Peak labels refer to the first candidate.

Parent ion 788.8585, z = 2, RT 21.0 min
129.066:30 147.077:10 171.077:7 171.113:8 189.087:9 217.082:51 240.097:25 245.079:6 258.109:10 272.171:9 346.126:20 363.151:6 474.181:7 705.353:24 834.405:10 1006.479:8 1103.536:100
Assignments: 189.087 [a2] | 217.082 [b2] | 240.097 [int EQ-H2O] | 245.079 [int DE] | 258.109 [int EQ] | 272.171 [y2] | 346.126 [b3] | 363.151 [int SSST] | 474.181 [b4] | 705.353 [y7] | 834.405 [y8] | 1006.479 [y10] | 1103.536 [y11]
Candidates:
#1 TDEQPTAESSSTAPR [99%]
Modified residues: none
Explained intensity: 84%
Bond coverage: 7 of 14
Order not shown by the fragments: T1-D2, T6-A7, S9-A13, P14-R15

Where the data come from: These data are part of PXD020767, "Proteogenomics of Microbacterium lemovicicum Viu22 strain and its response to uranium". The sample comes from Microbacterium sp. LEw-1055. Conditions of this sample: strain: Viu22. Enzyme: trypsin. The instrument in this experiment was Q Exactive HF.